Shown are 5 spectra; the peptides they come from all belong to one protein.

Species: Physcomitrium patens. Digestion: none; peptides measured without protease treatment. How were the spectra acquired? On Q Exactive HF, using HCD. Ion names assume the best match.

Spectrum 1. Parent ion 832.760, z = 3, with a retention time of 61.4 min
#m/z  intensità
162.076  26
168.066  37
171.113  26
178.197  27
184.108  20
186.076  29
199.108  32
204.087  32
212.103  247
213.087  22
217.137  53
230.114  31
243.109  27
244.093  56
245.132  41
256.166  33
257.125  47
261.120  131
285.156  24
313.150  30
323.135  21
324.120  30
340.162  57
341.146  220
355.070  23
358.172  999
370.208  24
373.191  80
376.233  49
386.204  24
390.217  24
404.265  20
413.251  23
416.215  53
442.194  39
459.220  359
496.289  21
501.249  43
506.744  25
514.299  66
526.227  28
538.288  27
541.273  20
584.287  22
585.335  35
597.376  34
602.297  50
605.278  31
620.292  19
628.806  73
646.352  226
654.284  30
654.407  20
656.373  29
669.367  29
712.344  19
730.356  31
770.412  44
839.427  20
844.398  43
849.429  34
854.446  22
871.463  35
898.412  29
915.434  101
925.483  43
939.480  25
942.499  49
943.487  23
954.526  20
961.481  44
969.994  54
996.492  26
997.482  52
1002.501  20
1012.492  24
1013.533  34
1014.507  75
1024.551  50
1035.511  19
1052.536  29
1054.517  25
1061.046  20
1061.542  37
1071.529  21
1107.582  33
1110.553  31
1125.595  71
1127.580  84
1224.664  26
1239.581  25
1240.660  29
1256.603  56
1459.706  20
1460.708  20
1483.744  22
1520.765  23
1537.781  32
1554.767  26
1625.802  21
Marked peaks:
  261.120 y2
  358.172 y3
  459.220 y4
  871.463 y8
  942.499 y9
  1013.533 y10
  1127.580 y11
  1240.660 y12
  245.132 b2
  373.191 b3
  501.249 b4
  602.297 b5
  730.356 b6
  844.398 b7
  915.434 b8
  1014.507 b9
  1071.529 b10
  1256.603 b12
  1483.744 b14
  1554.767 b15
  1625.802 b16
  969.994 b19^2
  243.109 y2-H2O
  244.093 y2-NH3
  340.162 y3-H2O
  341.146 y3-NH3
  442.194 y4-NH3
  1110.553 y11-NH3
  939.480 y19-NH3^2
  584.287 b5-H2O
  712.344 b6-H2O
  898.412 b8-NH3
  996.492 b9-H2O
  997.482 b9-NH3
  1239.581 b12-NH3
  961.481 b19-NH3^2
  1061.046 b21-H2O^2
  1061.542 b21-NH3^2
  217.137 a2
  171.113 internal AV
  184.108 internal PN-CO
  199.108 internal TP
  212.103 internal PN
  230.114 internal QT
  257.125 internal QQ
  285.156 internal NAV
  313.150 internal TPN
  370.208 internal LQQ
  386.204 internal NAVT
  413.251 internal KNAV
Suggested sequence: MLQQTQNAVGNALNAAKNAVTPNQ
Certainty: near certain, 99%

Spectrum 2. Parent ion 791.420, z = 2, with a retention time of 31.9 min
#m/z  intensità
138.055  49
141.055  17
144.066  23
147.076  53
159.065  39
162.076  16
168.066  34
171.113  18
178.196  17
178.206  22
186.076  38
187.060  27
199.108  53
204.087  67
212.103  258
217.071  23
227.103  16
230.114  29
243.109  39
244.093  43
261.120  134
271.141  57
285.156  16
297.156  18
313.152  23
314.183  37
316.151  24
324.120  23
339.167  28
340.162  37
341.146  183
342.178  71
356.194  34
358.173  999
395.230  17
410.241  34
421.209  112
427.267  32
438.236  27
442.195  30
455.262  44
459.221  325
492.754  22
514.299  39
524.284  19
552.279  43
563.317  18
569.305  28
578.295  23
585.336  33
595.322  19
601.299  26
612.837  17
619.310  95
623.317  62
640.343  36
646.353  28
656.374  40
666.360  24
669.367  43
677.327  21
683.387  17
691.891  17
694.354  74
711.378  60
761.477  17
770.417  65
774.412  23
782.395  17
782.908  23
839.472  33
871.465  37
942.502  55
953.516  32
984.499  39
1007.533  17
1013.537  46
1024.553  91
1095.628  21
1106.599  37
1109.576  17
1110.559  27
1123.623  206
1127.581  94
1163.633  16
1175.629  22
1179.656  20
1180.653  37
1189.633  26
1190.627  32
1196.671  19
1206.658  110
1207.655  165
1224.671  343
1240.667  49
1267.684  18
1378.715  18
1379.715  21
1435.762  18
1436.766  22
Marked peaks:
  147.076 y1
  261.120 y2
  358.173 y3
  459.221 y4
  871.465 y8
  942.502 y9
  1013.537 y10
  1127.581 y11
  1240.667 y12
  271.141 b3
  342.178 b4
  455.262 b5
  569.305 b6
  640.343 b7
  711.378 b8
  839.472 b9
  953.516 b10
  1024.553 b11
  1123.623 b12
  1224.671 b13
  612.837 b13^2
  1435.762 b15
  243.109 y2-H2O
  244.093 y2-NH3
  340.162 y3-H2O
  341.146 y3-NH3
  442.195 y4-NH3
  1109.576 y11-H2O
  1110.559 y11-NH3
  438.236 b5-NH3
  552.279 b6-NH3
  623.317 b7-NH3
  694.354 b8-NH3
  1007.533 b11-NH3
  1106.599 b12-NH3
  1206.658 b13-H2O
  1207.655 b13-NH3
  314.183 a4
  427.267 a5
  683.387 a8
  1095.628 a12
  1196.671 a13
  782.908 precursor-NH3^2
  171.113 internal AV
  199.108 internal TP
  212.103 internal PN
  285.156 internal NAV
  313.152 internal TPN
  356.194 internal GNAL
  1436.766 b15+i
Suggested sequence: VGNALNAAKNAVTPNQ
Certainty: near certain, 99%

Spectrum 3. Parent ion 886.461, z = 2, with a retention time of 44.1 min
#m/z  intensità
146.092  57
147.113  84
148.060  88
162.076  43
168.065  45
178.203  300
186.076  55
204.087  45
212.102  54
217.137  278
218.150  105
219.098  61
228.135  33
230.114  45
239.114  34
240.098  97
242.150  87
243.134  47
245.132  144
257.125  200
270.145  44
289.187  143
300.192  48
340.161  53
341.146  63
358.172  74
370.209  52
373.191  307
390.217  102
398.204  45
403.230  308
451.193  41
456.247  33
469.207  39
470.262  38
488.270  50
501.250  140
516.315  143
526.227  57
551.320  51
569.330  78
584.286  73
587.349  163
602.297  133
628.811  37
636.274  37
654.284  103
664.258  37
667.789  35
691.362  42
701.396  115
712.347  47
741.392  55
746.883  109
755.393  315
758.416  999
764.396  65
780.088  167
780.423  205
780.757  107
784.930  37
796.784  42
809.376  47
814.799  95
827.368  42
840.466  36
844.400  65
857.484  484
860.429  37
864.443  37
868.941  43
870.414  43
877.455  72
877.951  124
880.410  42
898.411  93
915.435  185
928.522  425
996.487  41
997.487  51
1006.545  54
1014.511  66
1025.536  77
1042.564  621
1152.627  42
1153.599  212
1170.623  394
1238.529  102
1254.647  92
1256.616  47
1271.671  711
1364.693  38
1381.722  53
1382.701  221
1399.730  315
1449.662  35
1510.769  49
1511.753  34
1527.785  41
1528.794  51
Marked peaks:
  147.113 y1
  218.150 y2
  289.187 y3
  403.230 y4
  516.315 y5
  587.349 y6
  701.396 y7
  758.416 y8
  857.484 y9
  928.522 y10
  1042.564 y11
  1170.623 y12
  1271.671 y13
  1399.730 y14
  1527.785 y15
  764.396 y15^2
  245.132 b2
  373.191 b3
  501.250 b4
  602.297 b5
  844.400 b7
  915.435 b8
  1014.511 b9
  1256.616 b12
  741.392 y8-NH3
  840.466 y9-NH3
  456.247 y10-NH3^2
  1025.536 y11-NH3
  1153.599 y12-NH3
  1254.647 y13-NH3
  1381.722 y14-H2O
  1382.701 y14-NH3
  691.362 y14-H2O^2
  1510.769 y15-NH3
  755.393 y15-H2O^2
  584.286 b5-H2O
  712.347 b6-H2O
  827.368 b7-NH3
  898.411 b8-NH3
  996.487 b9-H2O
  997.487 b9-NH3
  217.137 a2
  877.455 precursor-H2O^2
  877.951 precursor-NH3^2
  212.102 internal QT-H2O
  228.135 internal LN
  230.114 internal QT
  242.150 internal LQ
  257.125 internal QQ
  340.161 internal QQT-H2O
  358.172 internal QQT
  370.209 internal LQQ
  1528.794 y15+i
Suggested sequence: MLQQTQNAVGNALNAAK
Certainty: near certain, 99%

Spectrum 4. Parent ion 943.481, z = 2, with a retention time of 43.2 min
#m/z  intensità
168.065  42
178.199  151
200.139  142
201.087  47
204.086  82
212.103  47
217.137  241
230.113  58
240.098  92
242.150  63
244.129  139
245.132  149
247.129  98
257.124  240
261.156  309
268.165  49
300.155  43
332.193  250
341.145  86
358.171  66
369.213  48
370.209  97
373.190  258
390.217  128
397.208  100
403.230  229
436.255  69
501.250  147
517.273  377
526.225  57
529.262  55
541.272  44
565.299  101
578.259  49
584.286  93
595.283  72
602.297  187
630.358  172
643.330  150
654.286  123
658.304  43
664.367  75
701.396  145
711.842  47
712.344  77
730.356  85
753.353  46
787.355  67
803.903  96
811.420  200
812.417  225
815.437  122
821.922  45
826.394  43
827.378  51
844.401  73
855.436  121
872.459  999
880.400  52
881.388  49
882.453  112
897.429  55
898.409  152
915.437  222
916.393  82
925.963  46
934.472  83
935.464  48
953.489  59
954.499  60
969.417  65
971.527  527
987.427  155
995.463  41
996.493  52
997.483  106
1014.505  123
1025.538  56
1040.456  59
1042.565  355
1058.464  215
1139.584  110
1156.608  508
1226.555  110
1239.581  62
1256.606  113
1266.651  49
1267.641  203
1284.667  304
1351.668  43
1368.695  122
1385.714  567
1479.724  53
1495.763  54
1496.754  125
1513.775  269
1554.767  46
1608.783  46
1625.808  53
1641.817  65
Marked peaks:
  261.156 y2
  332.193 y3
  403.230 y4
  517.273 y5
  630.358 y6
  701.396 y7
  815.437 y8
  872.459 y9
  971.527 y10
  1042.565 y11
  1156.608 y12
  1284.667 y13
  1385.714 y14
  1513.775 y15
  245.132 b2
  373.190 b3
  501.250 b4
  602.297 b5
  730.356 b6
  844.401 b7
  915.437 b8
  1014.505 b9
  1256.606 b12
  1554.767 b15
  1625.808 b16
  244.129 y2-NH3
  855.436 y9-NH3
  954.499 y10-NH3
  1025.538 y11-NH3
  1139.584 y12-NH3
  1267.641 y13-NH3
  1368.695 y14-NH3
  1495.763 y15-H2O
  1496.754 y15-NH3
  812.417 y16-H2O^2
  584.286 b5-H2O
  712.344 b6-H2O
  826.394 b7-H2O
  827.378 b7-NH3
  897.429 b8-H2O
  898.409 b8-NH3
  996.493 b9-H2O
  997.483 b9-NH3
  1239.581 b12-NH3
  1351.668 b13-H2O
  1608.783 b16-NH3
  217.137 a2
  934.472 precursor-H2O^2
  200.139 internal AK
  212.103 internal QT-H2O
  230.113 internal QT
  242.150 internal LQ
  257.124 internal QQ
  358.171 internal QQT
  370.209 internal LQQ
Suggested sequence: MLQQTQNAVGNALNAAKN
Certainty: near certain, 99%

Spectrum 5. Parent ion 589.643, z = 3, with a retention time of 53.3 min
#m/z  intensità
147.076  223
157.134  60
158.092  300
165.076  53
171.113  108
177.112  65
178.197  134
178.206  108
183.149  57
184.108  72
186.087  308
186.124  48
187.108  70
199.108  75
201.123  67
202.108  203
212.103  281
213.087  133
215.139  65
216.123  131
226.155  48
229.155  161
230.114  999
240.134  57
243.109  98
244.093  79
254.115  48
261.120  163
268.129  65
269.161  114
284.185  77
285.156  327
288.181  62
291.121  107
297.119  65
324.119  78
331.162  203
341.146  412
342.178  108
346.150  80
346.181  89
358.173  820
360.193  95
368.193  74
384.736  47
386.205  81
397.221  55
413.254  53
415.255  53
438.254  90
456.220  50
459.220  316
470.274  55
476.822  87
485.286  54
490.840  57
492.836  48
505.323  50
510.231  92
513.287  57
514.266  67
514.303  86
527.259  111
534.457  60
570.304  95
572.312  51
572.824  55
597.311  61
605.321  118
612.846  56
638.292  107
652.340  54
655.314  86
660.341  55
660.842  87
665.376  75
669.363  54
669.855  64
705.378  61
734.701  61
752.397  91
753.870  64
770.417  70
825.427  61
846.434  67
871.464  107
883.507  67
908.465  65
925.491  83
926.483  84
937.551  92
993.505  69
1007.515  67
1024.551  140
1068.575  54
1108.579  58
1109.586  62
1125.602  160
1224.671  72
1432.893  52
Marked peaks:
  147.076 y1
  261.120 y2
  358.173 y3
  459.220 y4
  871.464 y8
  186.087 b2
  285.156 b3
  342.178 b4
  456.220 b5
  527.259 b6
  825.427 b9
  1024.551 b11
  605.321 b13^2
  705.378 b15^2
  243.109 y2-H2O
  244.093 y2-NH3
  341.146 y3-NH3
  268.129 b3-NH3
  510.231 b6-NH3
  158.092 a2
  386.205 internal NAVT
  413.254 internal KNAV
Suggested sequence: NAVGNALNAAKNAVTPNQ
Certainty: near certain, 99%

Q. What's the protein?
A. Uncharacterized protein (LOC112290713, A9S6V7).

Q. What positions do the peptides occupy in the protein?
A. MLQQTQNAVGNALNAAK (116-132), MLQQTQNAVGNALNAAKN (116-133), MLQQTQNAVGNALNAAKNAVTPNQ (116-139), NAVGNALNAAKNAVTPNQ (122-139), VGNALNAAKNAVTPNQ (124-139).

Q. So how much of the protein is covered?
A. 17% (24 of 139 residues).